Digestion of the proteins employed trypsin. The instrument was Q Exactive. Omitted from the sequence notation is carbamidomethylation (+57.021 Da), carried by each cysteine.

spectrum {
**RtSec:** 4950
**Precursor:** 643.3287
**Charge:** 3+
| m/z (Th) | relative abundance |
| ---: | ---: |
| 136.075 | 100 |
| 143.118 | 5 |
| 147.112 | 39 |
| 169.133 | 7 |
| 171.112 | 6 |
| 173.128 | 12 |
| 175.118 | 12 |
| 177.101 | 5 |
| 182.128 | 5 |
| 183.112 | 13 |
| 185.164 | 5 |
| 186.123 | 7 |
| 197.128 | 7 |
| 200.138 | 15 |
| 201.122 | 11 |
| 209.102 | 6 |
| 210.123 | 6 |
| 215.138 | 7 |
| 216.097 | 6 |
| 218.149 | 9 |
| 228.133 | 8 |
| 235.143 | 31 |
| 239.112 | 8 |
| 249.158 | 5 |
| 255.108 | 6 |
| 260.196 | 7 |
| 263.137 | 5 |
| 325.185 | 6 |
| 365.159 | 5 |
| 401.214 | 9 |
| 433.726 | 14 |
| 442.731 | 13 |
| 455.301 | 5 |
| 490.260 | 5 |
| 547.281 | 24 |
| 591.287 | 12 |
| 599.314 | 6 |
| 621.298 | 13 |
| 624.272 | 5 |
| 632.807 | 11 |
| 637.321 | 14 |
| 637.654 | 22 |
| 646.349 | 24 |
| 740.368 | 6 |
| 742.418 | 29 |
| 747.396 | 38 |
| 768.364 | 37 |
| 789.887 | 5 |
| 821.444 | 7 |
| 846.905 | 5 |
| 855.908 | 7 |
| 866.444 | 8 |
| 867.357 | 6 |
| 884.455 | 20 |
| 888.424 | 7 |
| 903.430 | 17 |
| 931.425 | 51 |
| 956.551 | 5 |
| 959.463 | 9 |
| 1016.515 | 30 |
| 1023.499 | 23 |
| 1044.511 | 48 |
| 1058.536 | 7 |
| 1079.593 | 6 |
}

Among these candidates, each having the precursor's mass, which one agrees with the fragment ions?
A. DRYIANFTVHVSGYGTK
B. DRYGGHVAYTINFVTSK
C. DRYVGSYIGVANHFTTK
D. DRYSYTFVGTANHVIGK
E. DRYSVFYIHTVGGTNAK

Answer: E
b and y ions matched to peaks: 3 for A, 2 for B, 3 for C, 2 for D and 14 for E.

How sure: near certain
Annotation: [(136.075, "imm. Y"), (147.112, "y1"), (200.138, "y2-H2O"), (201.122, "y2-NH3"), (216.097, "internal TN"), (218.149, "y2"), (239.112, "internal HT"), (255.108, "b2-NH3"), (433.726, "y9-H2O²⁺"), (442.731, "y9²⁺"), (490.260, "y5"), (547.281, "y6"), (591.287, "b9²⁺"), (621.298, "b5"), (632.807, "b10-H2O²⁺"), (637.321, "parent-H2O³⁺"), (637.654, "parent-NH3³⁺"), (646.349, "y7"), (740.368, "a6"), (747.396, "y8"), (768.364, "b6"), (789.887, "b14-H2O²⁺"), (846.905, "b15-H2O²⁺"), (855.908, "b15²⁺"), (866.444, "y9-H2O"), (884.455, "y9"), (903.430, "a7"), (931.425, "b7"), (1016.515, "a8"), (1044.511, "b8")]